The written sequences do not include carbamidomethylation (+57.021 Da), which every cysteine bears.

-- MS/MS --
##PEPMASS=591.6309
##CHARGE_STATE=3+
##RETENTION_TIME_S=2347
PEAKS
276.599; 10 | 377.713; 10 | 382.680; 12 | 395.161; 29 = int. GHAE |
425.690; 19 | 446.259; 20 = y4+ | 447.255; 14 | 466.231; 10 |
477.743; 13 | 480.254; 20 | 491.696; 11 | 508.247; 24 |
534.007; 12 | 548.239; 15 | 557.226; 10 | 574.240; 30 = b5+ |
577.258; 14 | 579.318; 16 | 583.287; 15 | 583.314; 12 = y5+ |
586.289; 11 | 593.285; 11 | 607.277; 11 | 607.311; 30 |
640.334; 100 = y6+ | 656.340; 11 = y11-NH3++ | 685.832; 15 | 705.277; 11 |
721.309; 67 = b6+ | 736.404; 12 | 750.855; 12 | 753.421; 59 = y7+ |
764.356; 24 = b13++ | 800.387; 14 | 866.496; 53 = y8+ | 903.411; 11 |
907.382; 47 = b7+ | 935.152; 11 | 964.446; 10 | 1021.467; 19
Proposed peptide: DSNKEFWLLGHAEVK [0.99]
PTMs: none; Elemental formula: C81H121N21O24; Backbone bonds with an ion: 8 of 14; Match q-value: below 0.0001; Precursor neutral mass: 1771.871 Da; Residues whose order the peaks leave open: D1-E5, A12-E13, V14-K15

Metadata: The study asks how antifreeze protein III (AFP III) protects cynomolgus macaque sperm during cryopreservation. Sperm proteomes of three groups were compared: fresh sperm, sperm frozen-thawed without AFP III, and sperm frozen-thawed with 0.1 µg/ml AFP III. The sample: organism: Macaca fascicularis; material: sperm. Enzymatic digestion was performed using trypsin. Mass spectrometer used: timsTOF Pro.